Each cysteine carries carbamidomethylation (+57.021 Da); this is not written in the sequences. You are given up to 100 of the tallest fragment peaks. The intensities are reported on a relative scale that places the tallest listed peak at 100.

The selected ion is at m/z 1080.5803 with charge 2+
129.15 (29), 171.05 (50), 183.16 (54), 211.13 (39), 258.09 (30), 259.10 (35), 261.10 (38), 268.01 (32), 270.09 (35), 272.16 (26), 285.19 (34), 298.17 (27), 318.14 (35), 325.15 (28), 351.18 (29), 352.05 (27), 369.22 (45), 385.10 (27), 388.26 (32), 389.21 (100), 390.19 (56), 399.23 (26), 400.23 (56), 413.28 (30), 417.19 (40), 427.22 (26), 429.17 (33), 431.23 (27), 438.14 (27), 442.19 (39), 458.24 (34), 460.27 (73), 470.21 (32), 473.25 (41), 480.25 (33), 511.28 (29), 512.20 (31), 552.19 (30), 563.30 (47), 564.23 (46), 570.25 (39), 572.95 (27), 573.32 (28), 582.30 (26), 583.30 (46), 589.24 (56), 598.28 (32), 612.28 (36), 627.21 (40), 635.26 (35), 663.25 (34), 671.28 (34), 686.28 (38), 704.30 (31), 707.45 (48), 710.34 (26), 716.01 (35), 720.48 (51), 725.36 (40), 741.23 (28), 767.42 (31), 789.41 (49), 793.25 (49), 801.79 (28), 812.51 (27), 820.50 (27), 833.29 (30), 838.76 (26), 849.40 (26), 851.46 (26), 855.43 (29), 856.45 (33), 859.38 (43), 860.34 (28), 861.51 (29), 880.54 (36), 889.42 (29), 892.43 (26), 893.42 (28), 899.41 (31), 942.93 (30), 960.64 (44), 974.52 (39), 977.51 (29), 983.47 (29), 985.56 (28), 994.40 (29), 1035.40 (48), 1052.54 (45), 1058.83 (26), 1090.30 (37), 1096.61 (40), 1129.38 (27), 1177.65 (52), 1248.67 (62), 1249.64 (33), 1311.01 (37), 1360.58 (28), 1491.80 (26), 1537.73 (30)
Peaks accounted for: y1-H2O 129.15; y2 261.10; b3 270.09; y3 318.14; y4 389.21; y5-H2O 442.19; y5 460.27; y6 573.32; y11^2 589.24; y7 720.48; y8 849.40; y17^2 889.42; y9 977.51; b10 983.47; y19-H2O^2 985.56; b11-H2O 1052.54; y11 1177.65; y12 1248.67; y12+i 1249.64
Best match: TAPIGTEELASLKEFIAAGNK
How sure: 99%
Close rivals: none
Modified residues: none; Formula: C96H158N24O32; Calculated mass: 2159.1474 Da; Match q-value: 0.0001; Measured neutral mass: 2159.146 Da

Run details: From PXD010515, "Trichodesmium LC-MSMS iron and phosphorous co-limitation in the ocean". This sample is of Trichodesmium erythraeum IMS101 origin. Conditions of this sample: strain: IMS101. Protease: trypsin. Which instrument? Orbitrap Fusion. The fragment scans are low resolution (about ±0.5 m/z).